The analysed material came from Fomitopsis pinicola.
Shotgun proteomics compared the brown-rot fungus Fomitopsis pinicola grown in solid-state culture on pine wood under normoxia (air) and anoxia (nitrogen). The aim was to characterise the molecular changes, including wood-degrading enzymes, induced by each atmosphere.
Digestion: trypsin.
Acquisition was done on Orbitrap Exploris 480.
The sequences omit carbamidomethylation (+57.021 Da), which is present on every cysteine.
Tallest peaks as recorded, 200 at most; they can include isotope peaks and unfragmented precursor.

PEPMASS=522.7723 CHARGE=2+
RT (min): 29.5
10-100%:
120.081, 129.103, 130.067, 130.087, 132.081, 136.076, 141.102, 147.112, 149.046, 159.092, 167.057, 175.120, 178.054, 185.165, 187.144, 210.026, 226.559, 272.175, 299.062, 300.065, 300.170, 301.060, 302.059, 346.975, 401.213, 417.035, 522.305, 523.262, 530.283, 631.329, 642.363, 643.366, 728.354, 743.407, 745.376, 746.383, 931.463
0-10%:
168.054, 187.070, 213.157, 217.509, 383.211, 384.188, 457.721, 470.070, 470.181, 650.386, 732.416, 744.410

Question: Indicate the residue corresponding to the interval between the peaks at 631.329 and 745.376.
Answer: Delta = 114.047; match: asparagine (N) (residue mass 114.043).

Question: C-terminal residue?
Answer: That is arginine (R).

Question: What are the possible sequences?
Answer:
1) LWNTFHAR	very strong

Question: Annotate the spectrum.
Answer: imm(F) at 120.08 | imm(W) at 159.09 | y_1 at 175.12 | a_2 at 272.18 | b_2 at 300.17 | y_3 at 383.21 | y_7-NH3++ at 457.72 | y_4 at 530.28 | y_5 at 631.33 | y_6-NH3 at 728.35 | y_6 at 745.38 | y_6 isotope at 746.38 | y_7 at 931.46

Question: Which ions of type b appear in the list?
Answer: b2.

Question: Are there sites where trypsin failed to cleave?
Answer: Missed cleavages: none.

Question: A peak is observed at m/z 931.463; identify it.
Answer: What appears at m/z 931.463 is y_7, namely the last 7 residues (WNTFHAR), charge 1+.

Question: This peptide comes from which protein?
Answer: Aldo/keto reductase (DAEQUDRAFT_761008, A0A165UK99, Daedalea quercina), residues 82 to 89 (not unique: other genes encoding it, 1).